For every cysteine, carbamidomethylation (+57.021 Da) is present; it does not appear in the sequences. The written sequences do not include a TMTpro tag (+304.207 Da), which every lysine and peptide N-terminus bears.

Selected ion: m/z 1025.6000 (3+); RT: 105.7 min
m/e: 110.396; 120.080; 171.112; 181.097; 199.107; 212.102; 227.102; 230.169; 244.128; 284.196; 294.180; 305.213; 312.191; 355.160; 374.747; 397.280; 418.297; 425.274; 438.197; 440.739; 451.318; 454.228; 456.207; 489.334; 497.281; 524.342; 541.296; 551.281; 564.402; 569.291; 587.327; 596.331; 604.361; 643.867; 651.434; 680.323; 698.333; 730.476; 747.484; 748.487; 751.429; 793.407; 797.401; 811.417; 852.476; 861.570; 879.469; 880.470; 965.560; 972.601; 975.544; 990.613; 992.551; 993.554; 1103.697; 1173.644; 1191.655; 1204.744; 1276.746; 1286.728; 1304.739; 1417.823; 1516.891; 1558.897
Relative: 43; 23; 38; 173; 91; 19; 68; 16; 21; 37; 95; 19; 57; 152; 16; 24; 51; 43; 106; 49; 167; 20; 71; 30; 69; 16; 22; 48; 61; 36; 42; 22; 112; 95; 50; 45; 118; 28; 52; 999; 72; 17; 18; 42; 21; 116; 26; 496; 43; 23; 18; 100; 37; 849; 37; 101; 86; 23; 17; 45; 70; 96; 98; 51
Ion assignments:
451.318: y1
564.402: y2
651.434: y3
748.487: y4
374.747: y4++
861.570: y5
990.613: y6
1103.697: y7
1204.744: y8
1558.897: y11
418.297: b1
489.334: b2
604.361: b3
751.429: b4
880.470: b5
993.554: b6
1191.655: b8
1304.739: b9
1417.823: b10
1516.891: b11
730.476: y4-H2O
972.601: y6-H2O
975.544: b6-H2O
1173.644: b8-H2O
1286.728: b9-H2O
852.476: a5
965.560: a6
1276.746: a9
171.112: internal PT-CO
181.097: internal PT-H2O
199.107: internal PT
227.102: internal PE
294.180: internal LPT-H2O
312.191: internal LPT
355.160: internal PEQ
425.274: internal LPTI
454.228: internal VPEQ
456.207: internal PEQT
524.342: internal PTIIV
569.291: internal PEQTI
698.333: internal PEQTIE
120.080: imm. F
305.213: tag ion
First choice: IADFELPTIIVPEQTIEIPSIK
How sure: confident
Competing matches: n/a
Error: -1.0 ppm | Intensity explained: 85% | Backbone bonds with an ion: 18 of 21 | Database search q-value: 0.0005 | Protein match: Apolipoprotein B-100 (APOB, P04114) | Organism: Homo sapiens | Precursor neutral mass: 3073.778 Da | Residues the ladder does not order: P7-T8, P12-Q14

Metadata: This one is from Homo sapiens. The protease here was trypsin. Setup: Orbitrap Exploris 480, HCD.